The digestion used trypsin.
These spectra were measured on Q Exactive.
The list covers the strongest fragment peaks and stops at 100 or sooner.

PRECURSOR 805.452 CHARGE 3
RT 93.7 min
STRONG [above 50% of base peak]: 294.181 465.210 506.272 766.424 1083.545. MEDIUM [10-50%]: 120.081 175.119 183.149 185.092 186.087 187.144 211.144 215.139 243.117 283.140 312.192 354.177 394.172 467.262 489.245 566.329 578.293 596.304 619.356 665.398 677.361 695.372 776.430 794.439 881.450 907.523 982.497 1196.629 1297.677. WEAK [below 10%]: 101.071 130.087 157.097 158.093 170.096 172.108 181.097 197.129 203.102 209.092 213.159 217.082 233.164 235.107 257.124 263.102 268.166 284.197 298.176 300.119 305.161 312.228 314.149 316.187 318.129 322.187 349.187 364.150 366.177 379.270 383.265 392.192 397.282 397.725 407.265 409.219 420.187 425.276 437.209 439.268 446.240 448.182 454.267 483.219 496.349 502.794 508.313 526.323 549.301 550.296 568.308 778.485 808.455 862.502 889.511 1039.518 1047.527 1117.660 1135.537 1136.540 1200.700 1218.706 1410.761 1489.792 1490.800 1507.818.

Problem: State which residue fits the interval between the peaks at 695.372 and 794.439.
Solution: Observed 99.067, residue mass 99.068, matched to valine (V).

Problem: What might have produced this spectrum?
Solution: EPGQALVVLPLTITTDFIPSFR, 99%

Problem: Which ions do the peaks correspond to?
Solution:
mz,ion
101.071,immonium Q
120.081,immonium F
157.097,internal PS-28
158.093,y1-17
175.119,y1
183.149,internal LP-28
185.092,internal PS
186.087,internal GQ
187.144,internal LT-28
197.129,internal LT-18
203.102,internal TT
209.092,b2-18
211.144,internal LP
213.159,internal LV
215.139,internal LT
217.082,internal TD
235.107,internal SF
257.124,internal GQA
263.102,internal DF
283.140,internal PGQ
284.197,internal ALV
294.181,internal PLT-18
298.176,internal IPS
300.119,internal TTD-18
305.161,y2-17
312.192,internal PLT
312.228,internal LVV
316.187,internal TIT
318.129,internal TTD
322.187,y2
354.177,internal PGQA
364.150,internal TDF
383.265,internal ALVV
392.192,y3-17
394.172,b4-18
409.219,y3
425.276,internal LPLT
465.210,b5-18
467.262,internal PGQAL
483.219,b5
489.245,y4-17
506.272,y4
526.323,internal PLTIT
566.329,internal PGQALV
568.308,a6
578.293,b6-18
596.304,b6
619.356,y5
677.361,b7-18
695.372,b7
766.424,y6
776.430,b8-18
794.439,b8
881.450,y7
889.511,b9-18
907.523,b9
982.497,y8
1083.545,y9
1117.660,b11
1196.629,y10
1200.700,b12-18
1218.706,b12
1297.677,y11
1410.761,y12
1489.792,y13-18
1490.800,y13-17
1507.818,y13

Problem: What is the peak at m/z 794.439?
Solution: m/z 794.439 is b8: the first 8 residues (EPGQALVV), charge 1+.

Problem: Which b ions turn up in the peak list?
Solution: b5, b6, b7, b8, b9, b11 and b12.